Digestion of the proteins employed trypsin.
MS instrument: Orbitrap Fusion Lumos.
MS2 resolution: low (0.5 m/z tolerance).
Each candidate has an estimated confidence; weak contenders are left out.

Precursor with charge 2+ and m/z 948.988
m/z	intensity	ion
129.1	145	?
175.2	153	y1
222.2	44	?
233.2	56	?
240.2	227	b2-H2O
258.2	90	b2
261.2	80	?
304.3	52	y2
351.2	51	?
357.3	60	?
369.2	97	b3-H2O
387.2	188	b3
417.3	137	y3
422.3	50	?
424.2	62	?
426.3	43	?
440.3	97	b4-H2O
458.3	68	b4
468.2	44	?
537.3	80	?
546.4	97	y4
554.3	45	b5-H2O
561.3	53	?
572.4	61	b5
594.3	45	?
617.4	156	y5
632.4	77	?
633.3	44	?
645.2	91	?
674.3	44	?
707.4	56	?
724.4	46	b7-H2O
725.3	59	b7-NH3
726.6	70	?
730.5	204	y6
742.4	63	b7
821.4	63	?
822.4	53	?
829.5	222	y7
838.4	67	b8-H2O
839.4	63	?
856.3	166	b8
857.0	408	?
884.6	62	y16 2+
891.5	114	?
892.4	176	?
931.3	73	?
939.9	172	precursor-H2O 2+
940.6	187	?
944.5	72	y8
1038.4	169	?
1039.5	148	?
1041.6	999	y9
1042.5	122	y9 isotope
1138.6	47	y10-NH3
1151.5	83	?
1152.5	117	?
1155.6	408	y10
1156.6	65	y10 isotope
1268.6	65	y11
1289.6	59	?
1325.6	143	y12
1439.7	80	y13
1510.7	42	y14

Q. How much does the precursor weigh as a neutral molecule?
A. Taking the proton mass 1.00728 off the m/z and then multiplying by 2 gives 1895.961 Da.

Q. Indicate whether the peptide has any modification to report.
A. No modifications to list.

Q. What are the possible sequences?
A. EKEANGLNPDVLAEIER
ID confidence: high

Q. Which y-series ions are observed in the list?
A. y1, y2, y3, y4, y5, y6, y7, y8, y9, y10, y11, y12, y13, y14 and y16.

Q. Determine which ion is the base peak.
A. m/z 1041.6 corresponds to y9, i.e. the last 9 residues (PDVLAEIER), charge 1+.

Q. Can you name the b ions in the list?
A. b2, b3, b4, b5, b7 and b8.

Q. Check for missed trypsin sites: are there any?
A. Missed cleavage count: 1; located after K2.